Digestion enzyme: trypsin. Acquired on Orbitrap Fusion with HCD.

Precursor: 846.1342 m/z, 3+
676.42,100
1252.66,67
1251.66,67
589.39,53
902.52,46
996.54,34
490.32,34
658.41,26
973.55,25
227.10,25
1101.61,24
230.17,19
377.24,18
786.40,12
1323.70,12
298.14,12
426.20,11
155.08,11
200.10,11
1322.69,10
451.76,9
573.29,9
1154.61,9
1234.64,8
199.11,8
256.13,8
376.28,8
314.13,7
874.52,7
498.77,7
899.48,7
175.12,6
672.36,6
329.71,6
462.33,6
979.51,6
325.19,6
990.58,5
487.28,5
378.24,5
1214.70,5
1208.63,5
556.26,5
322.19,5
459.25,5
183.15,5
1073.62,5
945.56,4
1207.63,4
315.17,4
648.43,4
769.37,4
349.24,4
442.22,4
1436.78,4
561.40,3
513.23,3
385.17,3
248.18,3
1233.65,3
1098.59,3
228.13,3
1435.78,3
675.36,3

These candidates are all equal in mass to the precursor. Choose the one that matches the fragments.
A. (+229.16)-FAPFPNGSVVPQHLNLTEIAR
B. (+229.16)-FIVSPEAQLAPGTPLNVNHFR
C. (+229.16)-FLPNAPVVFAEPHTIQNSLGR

Result: B, (+229.16)-FIVSPEAQLAPGTPLNVNHFR.

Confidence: 99%
Peaks accounted for: {"155.08": "internal PG", "175.12": "y1", "199.11": "internal TP", "200.10": "internal AQ", "227.10": "internal PE", "228.13": "internal LN", "230.17": "whole tag", "256.13": "internal PGT", "298.14": "internal PEA", "314.13": "internal SPE", "322.19": "y2", "325.19": "internal PLN", "349.24": "a1", "377.24": "b1", "385.17": "internal SPEA", "426.20": "internal PEAQ", "442.22": "y3-NH3", "459.25": "y3", "462.33": "a2", "490.32": "b2", "498.77": "y8^2", "556.26": "y4-NH3", "561.40": "a3", "573.29": "y4", "589.39": "b3", "648.43": "a4", "658.41": "b4-H2O", "672.36": "y5", "675.36": "internal PLNVNH", "676.42": "b4", "769.37": "y6-NH3", "786.40": "y6", "874.52": "a6", "899.48": "y7", "902.52": "b6", "945.56": "a7", "973.55": "b7", "979.51": "y8-NH3", "996.54": "y8", "1073.62": "a8", "1101.61": "b8", "1154.61": "y10", "1214.70": "b9", "1233.65": "y11-H2O", "1234.64": "y11-NH3", "1251.66": "y11", "1252.66": "y11 isotope", "1322.69": "y12", "1323.70": "y12 isotope", "1435.78": "y13", "1436.78": "y13 isotope"}